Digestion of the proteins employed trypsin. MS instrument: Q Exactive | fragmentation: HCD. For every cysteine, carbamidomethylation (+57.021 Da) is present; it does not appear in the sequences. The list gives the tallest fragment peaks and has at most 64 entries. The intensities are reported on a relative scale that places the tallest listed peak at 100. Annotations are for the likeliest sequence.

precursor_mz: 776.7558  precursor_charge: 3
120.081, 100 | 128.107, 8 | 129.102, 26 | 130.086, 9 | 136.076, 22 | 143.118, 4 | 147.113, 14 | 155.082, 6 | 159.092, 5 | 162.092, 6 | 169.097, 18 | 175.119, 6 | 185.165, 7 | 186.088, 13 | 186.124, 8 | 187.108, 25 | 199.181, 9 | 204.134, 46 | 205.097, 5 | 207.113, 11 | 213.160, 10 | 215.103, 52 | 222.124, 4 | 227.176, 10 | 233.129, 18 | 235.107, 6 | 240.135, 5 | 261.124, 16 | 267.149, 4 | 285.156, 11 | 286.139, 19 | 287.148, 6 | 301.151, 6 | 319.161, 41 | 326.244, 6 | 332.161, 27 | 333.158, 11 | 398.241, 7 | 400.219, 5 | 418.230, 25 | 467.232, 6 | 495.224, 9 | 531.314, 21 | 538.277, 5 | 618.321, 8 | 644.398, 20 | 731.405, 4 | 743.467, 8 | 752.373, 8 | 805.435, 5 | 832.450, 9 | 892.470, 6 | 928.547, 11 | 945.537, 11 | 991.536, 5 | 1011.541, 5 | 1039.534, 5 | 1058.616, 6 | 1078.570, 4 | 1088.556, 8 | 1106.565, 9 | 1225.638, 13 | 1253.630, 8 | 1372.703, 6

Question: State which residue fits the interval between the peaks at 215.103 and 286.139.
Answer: The step is 71.036; alanine (A) has residue mass 71.037 and matches it.

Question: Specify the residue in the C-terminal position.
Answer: Lysine, written K.

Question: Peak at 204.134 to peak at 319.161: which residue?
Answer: The gap comes to 115.027. The residue that fits is aspartate (D), residue mass 115.027.

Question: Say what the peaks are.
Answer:
y1 147.113
y2 204.134
y3 319.161
y4 418.230
y5 531.314
y6 644.398
y7 743.467
y9 928.547
b2 215.103
b3 286.139
b6 752.373
b10 1106.565
b11 1253.630
y1-H2O 129.102
y1-NH3 130.086
y2-H2O 186.124
y3-H2O 301.151
y4-H2O 400.219
y14-H2O^2 731.405
b10-H2O 1088.556
b11-H2O^2 618.321
a2 187.108
a10 1078.570
a11 1225.638
internal PG 155.082
internal VL-CO 185.165
internal GQ 186.088
internal LL-CO 199.181
internal FG 205.097
internal AY-CO 207.113
internal VL 213.160
internal LL 227.176
internal AY 235.107
internal GQV 285.156
internal VLL 326.244
internal FGQ 333.158
internal GQVL 398.241
internal AYFR 538.277
Imm-F 120.081
Imm-Y 136.076

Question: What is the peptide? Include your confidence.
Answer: VDAYFRPGLSFFGQVLLVDGK
Confidence: confident, 99%
Competing matches: none found

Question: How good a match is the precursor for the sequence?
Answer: The calculated m/z comes out at 776.7511, for an error of +6.1 ppm.

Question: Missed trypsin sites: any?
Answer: None were missed.

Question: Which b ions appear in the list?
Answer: b2, b3, b6, b10 and b11.

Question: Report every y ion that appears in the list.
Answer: y1, y2, y3, y4, y5, y6, y7 and y9.